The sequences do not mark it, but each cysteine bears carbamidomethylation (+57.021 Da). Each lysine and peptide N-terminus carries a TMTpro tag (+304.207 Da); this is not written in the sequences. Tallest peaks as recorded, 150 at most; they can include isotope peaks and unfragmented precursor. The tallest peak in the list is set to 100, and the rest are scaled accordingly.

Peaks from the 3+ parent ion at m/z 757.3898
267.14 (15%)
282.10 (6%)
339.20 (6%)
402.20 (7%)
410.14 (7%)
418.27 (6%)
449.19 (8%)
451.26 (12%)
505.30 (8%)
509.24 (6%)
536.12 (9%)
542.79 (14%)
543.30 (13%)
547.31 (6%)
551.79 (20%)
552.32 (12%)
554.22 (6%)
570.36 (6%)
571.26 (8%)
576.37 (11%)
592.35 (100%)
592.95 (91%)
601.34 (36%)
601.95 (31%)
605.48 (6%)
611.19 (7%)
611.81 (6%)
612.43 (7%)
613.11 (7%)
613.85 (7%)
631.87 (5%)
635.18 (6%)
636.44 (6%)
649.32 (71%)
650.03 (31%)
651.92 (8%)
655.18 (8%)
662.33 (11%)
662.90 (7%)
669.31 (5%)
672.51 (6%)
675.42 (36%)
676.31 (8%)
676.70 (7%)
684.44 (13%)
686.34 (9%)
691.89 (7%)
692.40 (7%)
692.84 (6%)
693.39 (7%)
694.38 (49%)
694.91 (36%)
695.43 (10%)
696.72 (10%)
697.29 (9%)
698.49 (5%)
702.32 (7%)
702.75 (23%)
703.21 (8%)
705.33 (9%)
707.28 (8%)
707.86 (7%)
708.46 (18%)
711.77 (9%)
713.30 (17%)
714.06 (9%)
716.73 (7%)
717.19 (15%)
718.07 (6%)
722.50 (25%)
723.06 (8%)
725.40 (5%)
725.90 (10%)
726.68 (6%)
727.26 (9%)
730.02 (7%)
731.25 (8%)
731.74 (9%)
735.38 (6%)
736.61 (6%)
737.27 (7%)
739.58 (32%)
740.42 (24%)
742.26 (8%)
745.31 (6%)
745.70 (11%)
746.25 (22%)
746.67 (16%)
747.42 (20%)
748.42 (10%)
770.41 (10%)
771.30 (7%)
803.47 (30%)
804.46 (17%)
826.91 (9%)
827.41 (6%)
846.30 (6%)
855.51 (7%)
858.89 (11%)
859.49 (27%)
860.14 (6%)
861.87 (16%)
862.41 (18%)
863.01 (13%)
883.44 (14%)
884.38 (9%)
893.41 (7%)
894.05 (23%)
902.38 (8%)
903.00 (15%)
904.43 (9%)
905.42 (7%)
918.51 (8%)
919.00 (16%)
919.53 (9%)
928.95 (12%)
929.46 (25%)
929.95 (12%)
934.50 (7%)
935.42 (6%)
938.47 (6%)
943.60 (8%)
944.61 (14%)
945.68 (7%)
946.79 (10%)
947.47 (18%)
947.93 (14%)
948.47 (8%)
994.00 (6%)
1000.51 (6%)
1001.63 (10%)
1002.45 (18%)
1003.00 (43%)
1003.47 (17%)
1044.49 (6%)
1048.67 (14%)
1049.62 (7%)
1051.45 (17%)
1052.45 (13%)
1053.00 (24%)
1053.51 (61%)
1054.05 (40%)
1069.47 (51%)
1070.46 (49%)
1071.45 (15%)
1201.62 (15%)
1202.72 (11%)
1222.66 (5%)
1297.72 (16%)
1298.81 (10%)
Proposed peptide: TVAVAGPDSVWLDTSAETF (probable)
Calculated mass: 2269.1439 Da | Mass error: +1.6 ppm | Cleavages seen: 13 of 18 | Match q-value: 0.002 | Protein match: Trehalase (KY5_1677, A0A291Q5C8) | Protein positions: 143-161 | Protein's organism: Streptomyces formicae | Observed mass: 2269.148 Da | Peptide ends: one end was not made by the enzyme | Order taken from the database: T1-V2, A5-G6, P7-S9, A16-E17
Assigned peaks: 267.14 = y2, 554.22 = y5, 655.18 = y6, 770.41 = y7, 883.44 = y8, 1069.47 = y9, 505.30 = b2, 576.37 = b3, 675.42 = b4, 803.47 = b6, 551.79 = b9^2, 1201.62 = b10, 601.34 = b10^2, 694.38 = b11^2, 858.89 = b14^2, 902.38 = b15^2, 1003.00 = b17^2, 1053.51 = b18^2, 449.19 = y4-H2O, 592.35 = b10-H2O^2, 676.31 = b4 iso1, 804.46 = b6 iso1, 884.38 = y8 iso1, 1202.72 = b10 iso1

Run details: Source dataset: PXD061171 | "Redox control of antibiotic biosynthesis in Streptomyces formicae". Taxon: Streptomyces formicae. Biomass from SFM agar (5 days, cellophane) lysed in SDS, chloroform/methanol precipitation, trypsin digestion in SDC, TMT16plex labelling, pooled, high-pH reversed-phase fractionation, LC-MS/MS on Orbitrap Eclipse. The sample: material: whole-cell biomass; medium: SFM agar; time: 5 days growth. Proteins were cut into peptides with trypsin. Mass spectrometer: Orbitrap Eclipse. Fragmentation method: CID. The fragment scans are low resolution (about ±0.5 m/z).